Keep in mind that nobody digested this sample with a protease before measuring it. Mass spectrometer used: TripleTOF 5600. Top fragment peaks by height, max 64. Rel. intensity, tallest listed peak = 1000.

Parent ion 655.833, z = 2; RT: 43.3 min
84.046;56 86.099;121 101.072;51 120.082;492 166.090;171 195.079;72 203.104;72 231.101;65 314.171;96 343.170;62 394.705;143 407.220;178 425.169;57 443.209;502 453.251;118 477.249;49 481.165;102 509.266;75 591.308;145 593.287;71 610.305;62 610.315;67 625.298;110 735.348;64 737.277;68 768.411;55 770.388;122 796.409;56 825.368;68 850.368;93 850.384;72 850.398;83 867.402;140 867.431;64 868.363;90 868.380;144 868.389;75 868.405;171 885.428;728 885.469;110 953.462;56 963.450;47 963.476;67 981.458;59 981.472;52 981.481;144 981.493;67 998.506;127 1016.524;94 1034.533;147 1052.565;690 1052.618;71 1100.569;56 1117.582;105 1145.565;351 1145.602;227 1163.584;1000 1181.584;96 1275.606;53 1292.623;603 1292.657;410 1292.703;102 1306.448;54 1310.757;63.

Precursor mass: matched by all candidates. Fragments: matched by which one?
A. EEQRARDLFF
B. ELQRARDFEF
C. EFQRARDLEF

Answer A: EEQRARDLFF.

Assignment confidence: 99%
Matched peaks: E-H2O immonium at 84.046, L/I immonium at 86.099, Q immonium at 101.072, F immonium at 120.082, a_2 at 231.101, int(ARD) at 343.170, b_7++ at 443.209, y_9++ at 591.308, y_6 at 768.411, b_6 at 770.388, b_7-H2O at 867.402, b_7-NH3 at 868.389, b_7 at 885.428, b_8-NH3 at 981.472, b_8 at 998.506, y_8-H2O at 1034.533, y_8 at 1052.565, a_9 at 1117.582, b_9 at 1145.565, y_9-H2O at 1163.584, y_9 at 1181.584